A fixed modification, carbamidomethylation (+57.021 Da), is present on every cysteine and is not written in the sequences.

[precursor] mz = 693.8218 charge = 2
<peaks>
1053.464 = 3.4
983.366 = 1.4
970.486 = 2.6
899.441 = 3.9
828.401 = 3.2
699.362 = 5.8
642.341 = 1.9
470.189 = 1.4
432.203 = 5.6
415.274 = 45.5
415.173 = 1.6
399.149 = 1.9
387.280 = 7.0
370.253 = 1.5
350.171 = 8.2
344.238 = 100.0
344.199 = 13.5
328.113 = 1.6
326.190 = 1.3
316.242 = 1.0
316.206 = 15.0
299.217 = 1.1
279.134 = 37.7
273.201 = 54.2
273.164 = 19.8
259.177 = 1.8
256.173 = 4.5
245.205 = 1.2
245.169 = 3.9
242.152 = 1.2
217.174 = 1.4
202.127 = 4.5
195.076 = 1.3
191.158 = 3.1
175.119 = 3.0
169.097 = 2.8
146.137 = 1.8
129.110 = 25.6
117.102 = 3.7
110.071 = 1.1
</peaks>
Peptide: ETDAAAEGPIPCR
Match probability: 90%
Modified residues: only the fixed ones | Elemental formula: C56H91N17O22S | Monoisotopic mass: 1385.6245 Da | Error: +3.3 ppm | Intensity explained: 8% | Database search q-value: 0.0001 | Protein: Disks large-associated protein 4 (DLGAP4, Q9Y2H0) | Protein positions: 350-362 | Protein's organism: Homo sapiens | Precursor neutral mass: 1385.629 Da | Stretches of unproven order: E1-A4, P9-I10, P11-C12
Identified fragments: 175.12 (y(1)+), 328.11 (b(3)-H2O+), 399.15 (b(4)-H2O+), 415.17 (y(3)-NH3+), 432.20 (y(3)+), 470.19 (b(5)-H2O+), 642.34 (y(5)+), 699.36 (y(6)+), 828.40 (y(7)+), 899.44 (y(8)+), 970.49 (y(9)+)

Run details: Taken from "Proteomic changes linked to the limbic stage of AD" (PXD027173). Organism(s): Homo sapiens. Sample details: material: brain tissue, entorhinal cortex; clinical group: Alzheimer's disease (Braak stage III-IV); extract: NAS-d3 chemical acetylation, unenriched peptides (global proteome and acetylome). Cleavage enzyme: trypsin. Instrument: Q Exactive HF; fragmentation: HCD.